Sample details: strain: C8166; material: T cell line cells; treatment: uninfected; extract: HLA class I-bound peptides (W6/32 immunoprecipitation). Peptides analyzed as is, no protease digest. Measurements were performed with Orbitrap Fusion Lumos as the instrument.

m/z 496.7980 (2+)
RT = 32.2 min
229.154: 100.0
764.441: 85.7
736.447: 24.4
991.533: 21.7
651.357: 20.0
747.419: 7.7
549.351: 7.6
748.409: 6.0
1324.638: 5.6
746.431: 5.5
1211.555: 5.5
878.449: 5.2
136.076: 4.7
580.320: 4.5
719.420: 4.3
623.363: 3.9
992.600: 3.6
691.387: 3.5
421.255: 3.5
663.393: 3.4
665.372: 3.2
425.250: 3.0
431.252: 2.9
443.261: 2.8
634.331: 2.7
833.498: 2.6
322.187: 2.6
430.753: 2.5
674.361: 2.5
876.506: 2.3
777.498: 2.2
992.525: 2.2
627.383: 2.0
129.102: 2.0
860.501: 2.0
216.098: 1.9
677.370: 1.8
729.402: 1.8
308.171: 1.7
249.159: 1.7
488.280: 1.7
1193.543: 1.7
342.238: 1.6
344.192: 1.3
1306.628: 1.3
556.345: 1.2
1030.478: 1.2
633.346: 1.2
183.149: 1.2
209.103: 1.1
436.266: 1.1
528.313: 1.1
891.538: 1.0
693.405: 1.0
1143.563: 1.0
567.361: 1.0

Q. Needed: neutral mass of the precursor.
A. Neutral mass: 991.581 Da; formula: (m/z − 1.00728) × 2.

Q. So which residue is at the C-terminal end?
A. L/I = leucine or isoleucine.

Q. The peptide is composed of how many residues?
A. Length: 9 residues.

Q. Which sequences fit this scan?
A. TNKVHAIPL, near certain, 99%

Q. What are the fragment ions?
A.
  209.103 internal-HA
  216.098 b2
  229.154 y2
  308.171 internal-VHA
  322.187 internal-HAI
  342.238 y3
  344.192 b3
  421.255 internal-VHAI
  425.250 b4-H2O
  431.252 b8²⁺
  436.266 internal-KVHA
  443.261 b4
  488.280 precursor-NH3²⁺
  580.320 b5
  623.363 a6
  633.346 b6-H2O
  634.331 b6-NH3
  651.357 b6
  736.447 a7
  746.431 b7-H2O
  747.419 b7-NH3
  764.441 b7
  777.498 y7
  891.538 y8